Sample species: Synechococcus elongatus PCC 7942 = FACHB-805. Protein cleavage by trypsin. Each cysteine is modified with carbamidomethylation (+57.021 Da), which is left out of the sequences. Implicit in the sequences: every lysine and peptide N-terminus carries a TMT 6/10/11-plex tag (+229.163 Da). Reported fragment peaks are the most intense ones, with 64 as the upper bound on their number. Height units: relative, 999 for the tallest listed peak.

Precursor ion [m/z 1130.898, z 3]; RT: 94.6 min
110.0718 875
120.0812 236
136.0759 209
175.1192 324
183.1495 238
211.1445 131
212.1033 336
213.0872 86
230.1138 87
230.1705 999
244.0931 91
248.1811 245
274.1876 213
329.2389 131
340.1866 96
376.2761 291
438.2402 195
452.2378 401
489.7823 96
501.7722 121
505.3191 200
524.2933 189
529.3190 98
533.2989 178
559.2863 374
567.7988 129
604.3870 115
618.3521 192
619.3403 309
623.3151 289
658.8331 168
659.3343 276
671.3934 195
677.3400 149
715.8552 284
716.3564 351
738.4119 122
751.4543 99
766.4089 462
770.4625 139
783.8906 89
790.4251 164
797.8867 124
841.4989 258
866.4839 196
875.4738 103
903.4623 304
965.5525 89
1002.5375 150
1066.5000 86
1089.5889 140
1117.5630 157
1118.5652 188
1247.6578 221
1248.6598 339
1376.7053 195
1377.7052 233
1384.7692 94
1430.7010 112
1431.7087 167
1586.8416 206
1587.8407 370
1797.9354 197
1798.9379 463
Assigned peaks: 175.1192 -> y1; 677.3400 -> y5; 790.4251 -> y6; 1089.5889 -> y8; 1247.6578 -> y10; 1376.7053 -> y11; 1586.8416 -> y13; 1797.9354 -> y15; 619.3403 -> b3; 766.4089 -> b4; 903.4623 -> b5; 452.2378 -> b5²⁺; 1002.5375 -> b6; 501.7722 -> b6²⁺; 1117.5630 -> b7; 559.2863 -> b7²⁺; 623.3151 -> b8²⁺; 658.8331 -> b9²⁺; 1430.7010 -> b10; 715.8552 -> b10²⁺; 659.3343 -> y5-H2O; 738.4119 -> a4; 875.4738 -> a5; 183.1495 -> internal PL-CO; 211.1445 -> internal PL; 212.1033 -> internal PN; 230.1138 -> internal TQ; 244.0931 -> internal DQ; 340.1866 -> internal PLE; 110.0718 -> imm(H); 120.0812 -> imm(F); 136.0759 -> imm(Y); 230.1705 -> tag ion; 716.3564 -> b10²⁺ iso1; 1118.5652 -> b7 iso1; 1248.6598 -> y10 iso1; 1377.7052 -> y11 iso1; 1431.7087 -> b10 iso1; 1587.8407 -> y13 iso1
Candidate peptides: {"FNQFHVDQANYPNPLEGTWLLTQLCR": "99%"}
Matched intensity: 71% | Cleavages seen: 16 of 25 | Neutral mass: 3389.672 Da